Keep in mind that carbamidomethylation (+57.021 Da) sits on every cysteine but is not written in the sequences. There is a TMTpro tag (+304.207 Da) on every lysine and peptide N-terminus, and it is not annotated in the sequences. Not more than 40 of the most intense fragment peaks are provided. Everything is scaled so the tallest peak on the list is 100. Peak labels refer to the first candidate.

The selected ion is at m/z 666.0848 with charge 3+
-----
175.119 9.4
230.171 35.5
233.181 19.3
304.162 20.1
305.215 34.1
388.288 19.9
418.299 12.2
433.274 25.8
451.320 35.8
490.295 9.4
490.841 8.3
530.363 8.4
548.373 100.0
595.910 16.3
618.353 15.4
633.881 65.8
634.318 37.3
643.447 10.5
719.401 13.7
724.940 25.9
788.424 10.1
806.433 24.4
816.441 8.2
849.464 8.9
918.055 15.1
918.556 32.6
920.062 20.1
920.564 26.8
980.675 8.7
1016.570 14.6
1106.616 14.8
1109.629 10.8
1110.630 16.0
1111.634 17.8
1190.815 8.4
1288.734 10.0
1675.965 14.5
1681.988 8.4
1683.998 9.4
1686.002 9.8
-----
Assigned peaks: whole tag = 305.215, b1+ = 433.274, y1+ = 451.320, b2+ = 490.295, y3++ = 490.841, y2-H2O+ = 530.363, y2+ = 548.373, y5++ = 595.910, b3+ = 618.353, internal PIK = 643.447, b4+ = 719.401, b8++ = 724.940, b5-H2O+ = 788.424, b5+ = 806.433, y3+ = 980.675, b7+ = 1016.570, y5+ = 1190.815
Possible identities: {"QGQTSPIKPK": 0.99}
Modifications: only the fixed ones
Molecular formula: C71[13C]21H157N17[15N]6O24
Calculated monoisotopic mass: 1995.2298 Da
Intensity explained: 45%
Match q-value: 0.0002
Species: Homo sapiens
Order taken from the database: P6-I7

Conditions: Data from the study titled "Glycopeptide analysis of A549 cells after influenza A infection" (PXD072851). Cells lysed in strong lysis buffer, trypsin digestion, TMT labelling, glycopeptide enrichment with phenylboronic acid beads (glyco proteome), off-line pre-fractionation, nano-LC-MS/MS on Orbitrap (Q Exactive Plus / Exploris 480). Experimental condition: organism: Homo sapiens; influenza A virus; strain: A549; material: cells; fraction: F13. Cleaved with trypsin. Acquired with HCD fragmentation.